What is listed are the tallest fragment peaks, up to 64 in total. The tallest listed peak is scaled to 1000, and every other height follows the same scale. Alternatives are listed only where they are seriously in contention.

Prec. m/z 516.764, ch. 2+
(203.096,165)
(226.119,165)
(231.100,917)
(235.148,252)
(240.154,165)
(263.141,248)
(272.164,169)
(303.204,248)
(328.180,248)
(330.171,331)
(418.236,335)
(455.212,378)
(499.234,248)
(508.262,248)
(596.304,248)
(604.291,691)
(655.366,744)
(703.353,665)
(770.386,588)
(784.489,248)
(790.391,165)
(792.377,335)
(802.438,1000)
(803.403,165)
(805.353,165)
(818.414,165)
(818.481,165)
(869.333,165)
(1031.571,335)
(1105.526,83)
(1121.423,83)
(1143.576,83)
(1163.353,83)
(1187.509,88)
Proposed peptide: TEVVGEDGVK
Posterior probability: 0.99
Modifications: none
Formula: C43H73N11O18
Intensity explained: 43%
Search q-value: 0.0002
Order taken from the database: T1-E2, G5-E6, G8-K10
Assignments: 303.204 = y3, 418.236 = y4, 604.291 = y6, 703.353 = y7, 802.438 = y8, 231.100 = b2, 330.171 = b3, 508.262 = parent-NH3^2+

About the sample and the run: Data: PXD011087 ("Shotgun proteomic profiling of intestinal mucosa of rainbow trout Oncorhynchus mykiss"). This sample is of Oncorhynchus mykiss origin. Posterior intestinal mucosa scraped, pooled from 3 fish, lysed in urea/thiourea/CHAPS buffer, FASP digestion with trypsin/Lys-C, iRT peptides spiked; microflow C18 LC on TripleTOF 5600+, information-dependent acquisition (Top-40) for library, SWATH for quantification. Recorded for this sample: material: posterior intestinal mucosa; treatment: Yersinia ruckeri biotype 1 (CSF007-82) bath exposure; time: 3 days post exposure; extract: FASP tryptic digest. Enzymatic digestion was performed using trypsin. Instrument used: TripleTOF 5600.